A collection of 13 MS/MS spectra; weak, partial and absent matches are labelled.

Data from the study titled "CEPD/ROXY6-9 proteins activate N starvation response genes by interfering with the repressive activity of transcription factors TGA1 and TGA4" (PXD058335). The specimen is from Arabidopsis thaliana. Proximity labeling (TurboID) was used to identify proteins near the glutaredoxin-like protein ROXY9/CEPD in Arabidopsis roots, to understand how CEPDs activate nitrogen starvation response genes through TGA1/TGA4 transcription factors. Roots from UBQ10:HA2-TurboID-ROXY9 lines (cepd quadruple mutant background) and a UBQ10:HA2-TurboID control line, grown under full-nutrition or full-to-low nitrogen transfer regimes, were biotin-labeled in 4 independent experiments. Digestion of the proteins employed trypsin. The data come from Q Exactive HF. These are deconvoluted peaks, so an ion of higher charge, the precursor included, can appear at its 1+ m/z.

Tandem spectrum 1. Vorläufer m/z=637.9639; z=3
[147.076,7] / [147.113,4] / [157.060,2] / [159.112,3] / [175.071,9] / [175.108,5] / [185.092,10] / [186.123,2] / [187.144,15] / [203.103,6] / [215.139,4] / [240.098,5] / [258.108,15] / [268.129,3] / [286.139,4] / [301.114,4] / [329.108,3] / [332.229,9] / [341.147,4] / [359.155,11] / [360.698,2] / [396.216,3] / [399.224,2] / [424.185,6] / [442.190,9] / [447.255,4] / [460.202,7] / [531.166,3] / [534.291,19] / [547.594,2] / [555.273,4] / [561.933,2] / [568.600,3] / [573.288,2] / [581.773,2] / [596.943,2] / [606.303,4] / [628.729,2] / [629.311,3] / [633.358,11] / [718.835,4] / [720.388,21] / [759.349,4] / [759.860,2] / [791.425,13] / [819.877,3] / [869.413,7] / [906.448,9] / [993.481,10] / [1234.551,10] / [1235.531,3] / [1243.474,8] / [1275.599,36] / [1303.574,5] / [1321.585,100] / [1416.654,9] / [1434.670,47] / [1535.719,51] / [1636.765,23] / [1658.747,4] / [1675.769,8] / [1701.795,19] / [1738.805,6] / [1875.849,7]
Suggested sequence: SST[-18.0106]TTISDGSSDASVSDGKK
P(correct): 55%
Other possibilities: SSTTTISD[-18.0106]GSSDASVSDGKK (confidence 20%); SSTT[-18.0106]TISDGSSDASVSDGKK (confidence 5%)
Too few site-determining ions to place the modification firmly.
Neutral mass: 1910.870 Da
Assignments, assuming the first: a2 147.076; y1 147.113; b2-18 157.060; b2 175.071; internal-TT-28 175.108; internal-T[-18.0106]T 185.092; internal-GK 186.123; internal-TI-28 187.144; internal-TT 203.103; internal-TI 215.139; b3-18 240.098; b3 258.108; internal-T[-18.0106]TT-18 268.129; internal-T[-18.0106]TT 286.139; y3 332.229; b4-18 341.147; b4 359.155; y7^2 360.698; y8^2 396.216; internal-T[-18.0106]TTI 399.224; b5-18 442.190; y4 447.255; b5 460.202; y5 534.291; b6-18 555.273; b6 573.288; y6 633.358; y7 720.388; y8 791.425; y18^2 869.413; y9 906.448; y10 993.481; y13-18 1234.551; y13-17 1235.531; y14-18 1321.585; y15-18 1434.670; y16-18 1535.719; y17-18 1636.765

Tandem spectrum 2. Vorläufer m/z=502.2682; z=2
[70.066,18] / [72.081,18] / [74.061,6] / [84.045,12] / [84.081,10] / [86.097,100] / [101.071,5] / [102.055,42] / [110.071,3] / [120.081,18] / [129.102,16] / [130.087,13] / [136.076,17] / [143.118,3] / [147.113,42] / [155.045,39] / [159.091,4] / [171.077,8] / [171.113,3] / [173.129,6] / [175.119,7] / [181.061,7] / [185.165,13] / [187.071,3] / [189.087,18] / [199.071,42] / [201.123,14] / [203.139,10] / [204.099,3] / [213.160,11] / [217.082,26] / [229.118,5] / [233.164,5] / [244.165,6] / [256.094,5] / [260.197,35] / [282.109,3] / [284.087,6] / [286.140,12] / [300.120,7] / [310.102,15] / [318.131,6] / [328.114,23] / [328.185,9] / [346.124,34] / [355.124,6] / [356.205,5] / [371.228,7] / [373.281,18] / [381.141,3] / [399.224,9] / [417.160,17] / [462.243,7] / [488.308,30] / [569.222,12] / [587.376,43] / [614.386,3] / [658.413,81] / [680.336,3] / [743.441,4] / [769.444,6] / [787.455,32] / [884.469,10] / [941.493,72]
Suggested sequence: [+27.9949]-TSEAVDILK
P(correct): 50%
Other possibilities: TS[+27.9949]EAVDILK (confidence 40%)
Too few site-determining ions to place the modification firmly.
Neutral mass: 1002.522 Da
Assignments, assuming the first: imm. V 72.081; imm. T 74.061; imm. E-18 84.045; imm. K-17 84.081; imm. L/I 86.097; a1 102.055; y1-18 129.102; y1-17 130.087; internal-AV-28 143.118; y1 147.113; internal-AV 171.113; a2 189.087; b2-18 199.071; internal-DI-28 201.123; b2 217.082; internal-DI 229.118; y2 260.197; internal-AVD 286.140; a3 318.131; b3-18 328.114; internal-VDI 328.185; b3 346.124; y3 373.281; internal-AVDI 399.224; b4 417.160; y4 488.308; y5 587.376; y6 658.413; y7-18 769.444; y7 787.455

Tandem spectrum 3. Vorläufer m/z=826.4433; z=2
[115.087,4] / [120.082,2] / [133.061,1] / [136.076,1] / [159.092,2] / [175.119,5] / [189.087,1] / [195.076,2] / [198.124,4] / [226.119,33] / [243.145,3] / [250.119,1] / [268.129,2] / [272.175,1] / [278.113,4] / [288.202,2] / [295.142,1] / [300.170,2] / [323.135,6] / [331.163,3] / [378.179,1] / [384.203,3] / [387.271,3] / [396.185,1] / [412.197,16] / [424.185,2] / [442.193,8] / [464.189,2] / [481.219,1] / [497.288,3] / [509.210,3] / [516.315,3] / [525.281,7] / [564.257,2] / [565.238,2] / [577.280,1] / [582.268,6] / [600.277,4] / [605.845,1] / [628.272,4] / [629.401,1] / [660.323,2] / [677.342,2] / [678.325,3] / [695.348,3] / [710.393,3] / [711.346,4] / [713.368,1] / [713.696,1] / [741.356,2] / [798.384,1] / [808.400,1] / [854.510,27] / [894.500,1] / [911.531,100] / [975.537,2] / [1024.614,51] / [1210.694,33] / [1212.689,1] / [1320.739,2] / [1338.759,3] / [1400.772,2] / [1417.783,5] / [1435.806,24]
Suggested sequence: [+27.9949]-TSPQWLGPQIEVIR
P(correct): 55%
Other possibilities: TS[+27.9949]PQWLGPQIEVIR (confidence 20%); T[+27.9949]SPQWLGPQIEVIR (confidence 10%)
Too few site-determining ions to place the modification firmly.
Neutral mass: 1650.872 Da
Assignments, assuming the first: imm. W 159.092; y1 175.119; a2 189.087; internal-PQ-28 198.124; internal-PQ 226.119; internal-WL-28 272.175; y2 288.202; internal-WL 300.170; y3 387.271; internal-PQW 412.197; b4-18 424.185; b4 442.193; y4 516.315; internal-PQWL 525.281; a5 600.277; y10^2 605.845; b5 628.272; y5 629.401; b6 741.356; b7 798.384; y7 854.510; y8-17 894.500; y8 911.531; y9 1024.614; y10 1210.694; y11-18 1320.739; y11 1338.759; y12-18 1417.783; y12 1435.806

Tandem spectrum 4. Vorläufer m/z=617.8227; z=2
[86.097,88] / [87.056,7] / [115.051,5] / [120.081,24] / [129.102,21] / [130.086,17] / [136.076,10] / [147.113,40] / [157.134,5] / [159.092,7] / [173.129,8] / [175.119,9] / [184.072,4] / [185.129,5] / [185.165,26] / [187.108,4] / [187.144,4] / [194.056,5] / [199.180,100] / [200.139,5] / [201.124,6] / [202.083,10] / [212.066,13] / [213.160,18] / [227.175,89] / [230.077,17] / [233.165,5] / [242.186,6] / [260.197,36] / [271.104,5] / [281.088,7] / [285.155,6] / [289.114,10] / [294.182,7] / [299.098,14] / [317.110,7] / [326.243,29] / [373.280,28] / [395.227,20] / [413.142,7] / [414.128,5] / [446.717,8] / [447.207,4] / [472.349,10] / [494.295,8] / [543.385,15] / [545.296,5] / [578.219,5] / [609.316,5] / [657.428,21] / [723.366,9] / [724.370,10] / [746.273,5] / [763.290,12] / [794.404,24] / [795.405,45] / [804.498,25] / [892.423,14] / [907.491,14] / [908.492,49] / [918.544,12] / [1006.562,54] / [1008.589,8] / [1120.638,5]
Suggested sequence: [+27.9949]-SNSNFNAVILK
P(correct): 85%
Mods: formylation on the N-terminus
Molecular formula: C54H87N15O18
Calculated monoisotopic mass: 1233.6354 Da
Mass error: -3.6 ppm
Neutral mass: 1233.631 Da
Assignments: imm. L/I 86.097; imm. N 87.056; imm. F 120.081; y1-18 129.102; y1-17 130.086; y1 147.113; a2 202.083; b2-18 212.066; b2 230.077; y2-18 242.186; y2 260.197; internal-NAV 285.155; a3 289.114; b3-18 299.098; b3 317.110; internal-VIL 326.243; y3 373.280; b4-18 413.142; b4-17 414.128; y4 472.349; y5 543.385; b5 578.219; parent-17^2 609.316; y6 657.428; b7-17 746.273; y7 804.498; y8 918.544

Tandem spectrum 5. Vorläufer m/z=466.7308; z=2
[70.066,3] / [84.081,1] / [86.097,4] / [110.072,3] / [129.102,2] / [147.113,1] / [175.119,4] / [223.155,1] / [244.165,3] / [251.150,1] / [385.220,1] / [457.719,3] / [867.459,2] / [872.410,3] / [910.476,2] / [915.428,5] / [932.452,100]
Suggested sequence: HLEENLR and a sodium ion in place of a proton (+21.982 Da), position not fixed by the fragments
P(correct): 40%
Neutral mass: 931.447 Da
Assignments: imm. L/I 86.097; imm. H 110.072; y1 175.119; a2 223.155; b2 251.150; y3-17 385.220; parent-18^2 457.719; parent 932.452

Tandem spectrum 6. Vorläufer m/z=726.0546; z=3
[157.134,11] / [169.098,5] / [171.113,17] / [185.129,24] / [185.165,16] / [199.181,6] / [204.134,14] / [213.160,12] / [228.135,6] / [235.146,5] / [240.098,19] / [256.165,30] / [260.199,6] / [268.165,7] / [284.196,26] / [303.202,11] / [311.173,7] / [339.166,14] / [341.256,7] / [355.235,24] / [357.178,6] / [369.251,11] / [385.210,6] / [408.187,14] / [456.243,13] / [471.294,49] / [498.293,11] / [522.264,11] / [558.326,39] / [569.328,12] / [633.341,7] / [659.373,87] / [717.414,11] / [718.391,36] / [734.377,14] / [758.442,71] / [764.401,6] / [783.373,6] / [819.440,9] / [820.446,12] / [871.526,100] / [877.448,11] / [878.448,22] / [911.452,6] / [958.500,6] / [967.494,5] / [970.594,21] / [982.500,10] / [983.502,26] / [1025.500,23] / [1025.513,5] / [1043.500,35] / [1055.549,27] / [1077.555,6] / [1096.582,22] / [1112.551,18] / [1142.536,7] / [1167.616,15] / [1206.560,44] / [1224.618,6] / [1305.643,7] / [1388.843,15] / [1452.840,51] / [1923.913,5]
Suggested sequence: LAALEAS[+27.9949]GSTNYVLVTSPAVGK
P(correct): 35%
Other possibilities: LAALEASGS[+27.9949]TNYVLVTSPAVGK (confidence 35%); LAALEASGST[+27.9949]NYVLVTSPAVGK (confidence 20%)
Too few site-determining ions to place the modification firmly.
Neutral mass: 2175.142 Da
Assignments, assuming the first: a2 157.134; internal-PA 169.098; internal-AV 171.113; b2 185.129; internal-VL-28 185.165; y2 204.134; internal-VL 213.160; internal-AVG 228.135; b3 256.165; internal-PAV 268.165; y3 303.202; a4 341.256; internal-TSPA 357.178; b4 369.251; internal-AALE 385.210; y5 471.294; b5 498.293; y6 558.326; b6 569.328; y7 659.373; y14^2 718.391; y8 758.442; y9 871.526; b10-18 911.452; y10 970.594; b11-18 1025.500; b11 1043.500; b12 1206.560; b13 1305.643

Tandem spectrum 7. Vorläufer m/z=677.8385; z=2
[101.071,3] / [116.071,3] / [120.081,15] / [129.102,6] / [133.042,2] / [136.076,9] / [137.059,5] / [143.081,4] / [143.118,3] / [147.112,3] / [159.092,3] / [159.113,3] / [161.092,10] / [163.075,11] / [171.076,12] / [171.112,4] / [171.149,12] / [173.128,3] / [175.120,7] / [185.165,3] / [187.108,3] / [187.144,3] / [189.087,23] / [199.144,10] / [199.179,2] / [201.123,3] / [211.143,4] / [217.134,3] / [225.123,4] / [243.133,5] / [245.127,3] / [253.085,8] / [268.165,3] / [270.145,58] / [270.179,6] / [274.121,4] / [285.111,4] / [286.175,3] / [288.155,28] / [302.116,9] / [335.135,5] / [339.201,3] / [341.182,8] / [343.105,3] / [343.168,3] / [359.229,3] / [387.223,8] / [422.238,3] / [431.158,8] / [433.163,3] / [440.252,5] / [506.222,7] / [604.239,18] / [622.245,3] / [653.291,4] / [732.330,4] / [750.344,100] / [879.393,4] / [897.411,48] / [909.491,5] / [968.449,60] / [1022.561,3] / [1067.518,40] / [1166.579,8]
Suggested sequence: TSVVAFPFD[-18.0106]FDK
P(correct): 45%
Other possibilities: TSVVAFPFDFD[-18.0106]K (confidence 45%)
Too few site-determining ions to place the modification firmly.
Neutral mass: 1353.662 Da
Assignments, assuming the first: imm. F 120.081; y1-18 129.102; internal-VA-28 143.118; y1 147.112; internal-SV-28 159.113; a2 161.092; b2-18 171.076; internal-VA 171.112; internal-VV-28 171.149; internal-SV 187.108; b2 189.087; internal-VV 199.144; internal-FP-28 217.134; internal-FP 245.127; internal-SVV-18 268.165; b3-18 270.145; internal-VVA 270.179; internal-SVV 286.175; b3 288.155; a4 359.229; b4 387.223; b5-18 440.252; y4 506.222; internal-PFD[-18.0106]FD 604.239; y5 653.291; y6-18 732.330; y6 750.344; y7 897.411; y8 968.449; y9 1067.518; y10 1166.579

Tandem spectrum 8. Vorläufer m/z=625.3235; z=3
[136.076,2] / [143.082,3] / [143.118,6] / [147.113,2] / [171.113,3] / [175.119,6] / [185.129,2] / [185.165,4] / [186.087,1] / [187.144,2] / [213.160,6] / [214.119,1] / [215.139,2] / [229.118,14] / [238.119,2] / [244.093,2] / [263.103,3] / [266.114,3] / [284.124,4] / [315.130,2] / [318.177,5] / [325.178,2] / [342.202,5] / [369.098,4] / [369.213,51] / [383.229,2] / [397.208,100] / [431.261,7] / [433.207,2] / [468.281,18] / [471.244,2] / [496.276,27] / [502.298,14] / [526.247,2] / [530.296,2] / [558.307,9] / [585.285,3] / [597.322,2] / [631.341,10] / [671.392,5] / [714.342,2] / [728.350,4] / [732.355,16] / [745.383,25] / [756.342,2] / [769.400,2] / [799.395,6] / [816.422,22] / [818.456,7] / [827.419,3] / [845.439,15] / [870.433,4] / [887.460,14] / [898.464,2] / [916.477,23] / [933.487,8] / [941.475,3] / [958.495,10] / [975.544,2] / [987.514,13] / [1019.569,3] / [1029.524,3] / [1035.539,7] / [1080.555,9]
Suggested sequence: FPTLASDIAAAANEALE[+14.0157]R
P(correct): 90%
Mods: methylation on E17
Molecular formula: C82H132N22O28
Calculated monoisotopic mass: 1872.9581 Da
Mass error: -5.0 ppm
Protein: Phragmoplastin DRP1C (DRP1C, Q8LF21)
Neutral mass: 1872.949 Da
Assignments: y1 175.119; internal-AAA 214.119; internal-ANE 315.130; y2 318.177; internal-PTLA 383.229; y3 431.261; y4 502.298; b5 530.296; internal-PTLASD 585.285; y5 631.341; b7-18 714.342; y6-17 728.350; b7 732.355; y6 745.383; y7-17 799.395; y7 816.422; b8 845.439; y8-17 870.433; y8 887.460; b9-18 898.464; b9 916.477; y9-17 941.475; y9 958.495; b10 987.514; y10 1029.524

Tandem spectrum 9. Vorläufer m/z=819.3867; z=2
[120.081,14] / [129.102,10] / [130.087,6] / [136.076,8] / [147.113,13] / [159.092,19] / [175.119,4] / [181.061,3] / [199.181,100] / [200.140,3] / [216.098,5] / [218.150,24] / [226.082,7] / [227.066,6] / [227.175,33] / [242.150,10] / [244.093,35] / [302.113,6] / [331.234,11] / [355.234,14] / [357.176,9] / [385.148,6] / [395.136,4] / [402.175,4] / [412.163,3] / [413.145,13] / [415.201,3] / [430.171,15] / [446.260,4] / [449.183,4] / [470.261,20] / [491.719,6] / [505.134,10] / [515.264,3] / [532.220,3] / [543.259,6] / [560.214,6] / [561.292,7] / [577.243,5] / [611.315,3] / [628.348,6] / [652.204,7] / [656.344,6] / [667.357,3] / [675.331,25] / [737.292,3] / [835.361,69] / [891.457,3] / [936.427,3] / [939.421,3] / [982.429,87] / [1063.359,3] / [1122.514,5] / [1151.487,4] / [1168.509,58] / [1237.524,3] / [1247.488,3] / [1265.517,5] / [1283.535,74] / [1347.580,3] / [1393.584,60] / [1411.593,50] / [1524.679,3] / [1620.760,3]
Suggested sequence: LIQDWFC[+57.0215]NS[+27.9949]DIAK
P(correct): 90%
Mods: carbamidomethylation on C7 and formylation on S9
Molecular formula: C73H108N18O23S
Calculated monoisotopic mass: 1636.7555 Da
Mass error: +2.0 ppm
Neutral mass: 1636.759 Da
Assignments: imm. F 120.081; y1-18 129.102; y1-17 130.087; y1 147.113; imm. W 159.092; a2 199.181; y2-18 200.140; internal-QD-28 216.098; y2 218.150; b2 227.175; internal-IQ 242.150; internal-QD 244.093; internal-DW 302.113; y3 331.234; b3 355.234; internal-IQD 357.176; internal-QDW 430.171; y4 446.260; internal-DWF 449.183; b4 470.261; y8^2 491.719; internal-C[+57.0215]NS[+27.9949]D 505.134; internal-IQDW 543.259; y5 561.292; internal-QDWF 577.243; a5 628.348; b5 656.344; y6 675.331; y7 835.361; y8 982.429; y9-17 1151.487; y9 1168.509; y10-18 1265.517; y10 1283.535; y11-18 1393.584; y11 1411.593; y12 1524.679

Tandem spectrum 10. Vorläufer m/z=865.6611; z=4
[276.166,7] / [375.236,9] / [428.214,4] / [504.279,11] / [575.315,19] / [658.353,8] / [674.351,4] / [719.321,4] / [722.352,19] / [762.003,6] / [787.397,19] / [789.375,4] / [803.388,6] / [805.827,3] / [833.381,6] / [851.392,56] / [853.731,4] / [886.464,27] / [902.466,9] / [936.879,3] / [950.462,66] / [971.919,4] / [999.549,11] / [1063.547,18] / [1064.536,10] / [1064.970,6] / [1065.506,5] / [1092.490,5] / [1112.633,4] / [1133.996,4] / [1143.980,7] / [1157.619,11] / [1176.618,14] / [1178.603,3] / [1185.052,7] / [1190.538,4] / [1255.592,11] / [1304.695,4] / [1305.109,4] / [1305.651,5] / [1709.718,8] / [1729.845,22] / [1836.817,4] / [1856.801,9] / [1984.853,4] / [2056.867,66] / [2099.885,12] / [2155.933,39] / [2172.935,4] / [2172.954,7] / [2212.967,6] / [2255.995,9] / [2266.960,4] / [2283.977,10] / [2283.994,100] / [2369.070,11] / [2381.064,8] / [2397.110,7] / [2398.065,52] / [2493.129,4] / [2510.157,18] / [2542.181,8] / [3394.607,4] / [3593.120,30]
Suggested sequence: not identified
Neutral mass: 3458.615 Da

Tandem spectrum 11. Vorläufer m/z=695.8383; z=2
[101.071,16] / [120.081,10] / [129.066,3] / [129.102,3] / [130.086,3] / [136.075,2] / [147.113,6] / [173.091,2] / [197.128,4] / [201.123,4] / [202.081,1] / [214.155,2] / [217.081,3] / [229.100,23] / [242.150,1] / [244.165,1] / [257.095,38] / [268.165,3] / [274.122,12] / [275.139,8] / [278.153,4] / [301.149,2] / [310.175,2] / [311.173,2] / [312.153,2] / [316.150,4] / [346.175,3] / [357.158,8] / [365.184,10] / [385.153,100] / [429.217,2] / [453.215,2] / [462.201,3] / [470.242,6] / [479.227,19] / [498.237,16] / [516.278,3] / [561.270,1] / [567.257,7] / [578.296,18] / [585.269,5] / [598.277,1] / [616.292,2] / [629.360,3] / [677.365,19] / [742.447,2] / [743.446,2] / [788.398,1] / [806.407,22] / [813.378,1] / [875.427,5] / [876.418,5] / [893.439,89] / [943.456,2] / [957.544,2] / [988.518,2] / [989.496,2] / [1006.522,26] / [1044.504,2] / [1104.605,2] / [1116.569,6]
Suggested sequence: C[+39.9949]LQISEVVNSMK
P(correct): 75%
Neutral mass: 1389.662 Da
Assignments: imm. Q 101.071; y1-18 129.102; y1-17 130.086; y1 147.113; internal-IS 201.123; internal-NS 202.081; internal-LQ-28 214.155; internal-SE 217.081; a2 229.100; internal-LQ 242.150; b2 257.095; y2 278.153; internal-VNS 301.149; internal-SEV 316.150; a3 357.158; y3 365.184; b3 385.153; y4-17 462.201; a4 470.242; y4 479.227; b4 498.237; y5-17 561.270; b5-18 567.257; y5 578.296; b5 585.269; y6 677.365; y7-18 788.398; y7 806.407; b7 813.378; y8-18 875.427; y8-17 876.418; y8 893.439; y9-18 988.518; y9-17 989.496; y9 1006.522; y10-18 1116.569

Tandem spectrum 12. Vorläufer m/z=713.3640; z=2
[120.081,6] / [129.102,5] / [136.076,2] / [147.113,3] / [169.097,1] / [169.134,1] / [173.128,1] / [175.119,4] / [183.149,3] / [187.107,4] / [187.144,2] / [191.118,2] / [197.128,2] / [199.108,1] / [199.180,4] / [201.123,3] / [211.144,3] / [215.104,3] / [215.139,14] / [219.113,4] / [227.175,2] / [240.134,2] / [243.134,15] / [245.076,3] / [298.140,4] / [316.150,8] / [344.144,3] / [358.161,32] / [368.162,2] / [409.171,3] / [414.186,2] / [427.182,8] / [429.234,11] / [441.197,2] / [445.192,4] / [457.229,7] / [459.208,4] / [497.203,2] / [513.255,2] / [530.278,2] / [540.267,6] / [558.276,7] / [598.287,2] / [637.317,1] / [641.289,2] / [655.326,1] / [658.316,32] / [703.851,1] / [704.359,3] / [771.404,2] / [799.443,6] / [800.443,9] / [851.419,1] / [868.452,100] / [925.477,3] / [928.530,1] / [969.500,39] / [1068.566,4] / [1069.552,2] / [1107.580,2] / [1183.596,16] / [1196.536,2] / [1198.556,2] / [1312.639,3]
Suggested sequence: IEDVTPIPTD[-18.0106]STR
P(correct): 65%
Other possibilities: IEDVTPIPTDS[-18.0106]TR (confidence 10%); IEDVTPIPTDST[-18.0106]R (confidence 10%); IEDVTPIPT[-18.0106]DSTR (confidence 10%)
Too few site-determining ions to place the modification firmly.
Neutral mass: 1424.713 Da
Assignments, assuming the first: internal-VT-28 173.128; y1 175.119; internal-PI-28 183.149; internal-DV-28 187.107; internal-TP 199.108; internal-VT 201.123; internal-PI 211.144; internal-DV 215.104; a2 215.139; b2 243.134; internal-ED 245.076; internal-DVT-18 298.140; internal-DVT 316.150; internal-EDV 344.144; b3 358.161; a4 429.234; internal-EDVT 445.192; b4 457.229; a5 530.278; b5-18 540.267; b5 558.276; b6-18 637.317; y6-17 641.289; b6 655.326; y6 658.316; parent-18^2 704.359; y7 771.404; y8-17 851.419; y8 868.452; y9 969.500; y10 1068.566; y11 1183.596; y12 1312.639

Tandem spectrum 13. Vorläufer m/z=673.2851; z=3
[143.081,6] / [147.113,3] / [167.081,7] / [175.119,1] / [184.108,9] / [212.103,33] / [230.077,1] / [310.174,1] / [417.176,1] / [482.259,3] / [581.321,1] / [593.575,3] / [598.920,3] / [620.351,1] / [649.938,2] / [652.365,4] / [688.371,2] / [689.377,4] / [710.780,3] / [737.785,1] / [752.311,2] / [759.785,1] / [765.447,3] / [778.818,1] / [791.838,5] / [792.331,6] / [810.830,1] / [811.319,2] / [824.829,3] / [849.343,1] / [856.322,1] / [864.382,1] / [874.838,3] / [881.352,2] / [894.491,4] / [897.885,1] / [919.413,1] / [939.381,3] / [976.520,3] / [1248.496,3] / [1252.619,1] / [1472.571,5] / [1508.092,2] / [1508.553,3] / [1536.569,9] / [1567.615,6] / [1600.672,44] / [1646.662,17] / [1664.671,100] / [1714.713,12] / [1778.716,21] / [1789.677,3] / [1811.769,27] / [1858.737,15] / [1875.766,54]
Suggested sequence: not identified
Neutral mass: 2016.833 Da